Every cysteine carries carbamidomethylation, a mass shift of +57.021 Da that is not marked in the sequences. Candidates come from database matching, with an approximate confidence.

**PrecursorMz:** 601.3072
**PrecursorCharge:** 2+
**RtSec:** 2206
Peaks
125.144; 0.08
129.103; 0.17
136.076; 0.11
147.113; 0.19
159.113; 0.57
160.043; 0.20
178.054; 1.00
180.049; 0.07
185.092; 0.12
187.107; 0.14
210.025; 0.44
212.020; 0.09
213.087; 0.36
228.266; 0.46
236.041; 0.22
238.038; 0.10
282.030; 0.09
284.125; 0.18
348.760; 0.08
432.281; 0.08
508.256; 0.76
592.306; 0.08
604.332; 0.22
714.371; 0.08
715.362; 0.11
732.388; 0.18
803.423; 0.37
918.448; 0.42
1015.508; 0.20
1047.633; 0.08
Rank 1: SVPDAQGDATLK
Match confidence: 0.99
Competing matches: -
Mods: none; Elemental formula: C50H84N14O20; Calculated mass: 1200.5986 Da; Precursor error: +1.0 ppm; Share of listed intensity explained: 58%; Bond coverage: 7 of 11; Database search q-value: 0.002; Neutral mass: 1200.600 Da; Stretches of unproven order: S1-V2, G7-D8, A9-L11
Assigned peaks: 147.11 y1; 432.28 y4; 604.33 y6; 732.39 y7; 803.42 y8; 918.45 y9; 1015.51 y10; 508.26 y10(2+); 187.11 b2; 129.10 y1-H2O; 714.37 y7-H2O; 715.36 y7-NH3; 159.11 a2; 592.31 precursor-H2O(2+); 185.09 PD-CO internal; 213.09 PD internal; 284.13 PDA internal

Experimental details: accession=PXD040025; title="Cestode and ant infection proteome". Origin (species): Temnothorax nylanderi. The enzyme used for digestion was trypsin. How were the spectra acquired? On Q Exactive HF, using HCD.